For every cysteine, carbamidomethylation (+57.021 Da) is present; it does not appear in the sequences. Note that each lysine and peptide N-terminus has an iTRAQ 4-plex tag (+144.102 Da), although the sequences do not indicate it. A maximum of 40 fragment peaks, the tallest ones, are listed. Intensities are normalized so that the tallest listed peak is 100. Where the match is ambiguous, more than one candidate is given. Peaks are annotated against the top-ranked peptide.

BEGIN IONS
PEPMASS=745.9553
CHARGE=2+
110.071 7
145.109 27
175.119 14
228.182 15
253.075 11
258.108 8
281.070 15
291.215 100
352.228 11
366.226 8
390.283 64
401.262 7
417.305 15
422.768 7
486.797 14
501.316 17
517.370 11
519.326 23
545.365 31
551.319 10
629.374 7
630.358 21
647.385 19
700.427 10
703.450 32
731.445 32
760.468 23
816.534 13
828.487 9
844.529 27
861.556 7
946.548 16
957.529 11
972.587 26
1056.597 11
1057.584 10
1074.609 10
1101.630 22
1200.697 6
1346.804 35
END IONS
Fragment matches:
291.22	y1
390.28	y2
519.33	y3
647.39	y4
760.47	y5
946.55	y6
1074.61	y7
417.31	b1
545.37	b2
731.45	b3
844.53	b4
422.77	b4^2
972.59	b5
486.80	b5^2
1101.63	b6
551.32	b6^2
1200.70	b7
501.32	y3-H2O
629.37	y4-H2O
630.36	y4-NH3
1056.60	y7-H2O
1057.58	y7-NH3
517.37	a2
703.45	a3
816.53	a4
258.11	QE internal
145.11	cleaved tag
Match: KQWLQEVK
Confidence in the match: 0.99
Alternative assignments: nothing close
Mods: only the fixed ones
Theoretical neutral mass: 1489.8982 Da
Precursor error: -1.5 ppm
Protein match: Aspartate aminotransferase, mitochondrial (Got2, P05202)

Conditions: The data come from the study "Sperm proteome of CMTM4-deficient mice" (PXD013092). The sample material stems from Mus musculus. Enzyme used for proteolysis: trypsin. The instrument was Q Exactive.